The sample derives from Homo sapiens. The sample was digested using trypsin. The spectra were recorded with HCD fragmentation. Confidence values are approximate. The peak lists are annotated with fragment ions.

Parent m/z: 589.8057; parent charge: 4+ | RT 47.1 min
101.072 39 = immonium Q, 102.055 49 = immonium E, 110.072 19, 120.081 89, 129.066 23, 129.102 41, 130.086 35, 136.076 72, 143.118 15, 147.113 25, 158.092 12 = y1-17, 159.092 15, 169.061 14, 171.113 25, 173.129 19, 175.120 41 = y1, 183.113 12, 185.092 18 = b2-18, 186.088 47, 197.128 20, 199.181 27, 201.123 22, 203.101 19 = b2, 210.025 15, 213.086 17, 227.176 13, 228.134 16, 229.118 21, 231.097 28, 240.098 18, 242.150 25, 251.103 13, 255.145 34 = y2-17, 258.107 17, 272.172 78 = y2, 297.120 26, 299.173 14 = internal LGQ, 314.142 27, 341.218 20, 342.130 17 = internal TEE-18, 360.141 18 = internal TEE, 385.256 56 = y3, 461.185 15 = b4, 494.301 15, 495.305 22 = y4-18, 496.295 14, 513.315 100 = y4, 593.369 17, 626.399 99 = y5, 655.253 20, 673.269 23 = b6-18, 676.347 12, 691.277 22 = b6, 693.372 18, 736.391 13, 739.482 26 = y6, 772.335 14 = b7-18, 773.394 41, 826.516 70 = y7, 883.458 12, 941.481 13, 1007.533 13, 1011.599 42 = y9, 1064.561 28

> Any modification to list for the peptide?
No, none.

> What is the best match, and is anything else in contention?
#1 TTEETEVELGQQGQSLLQLPR (firm, 99%)

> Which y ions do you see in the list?
y1, y2, y3, y4, y5, y6, y7 and y9.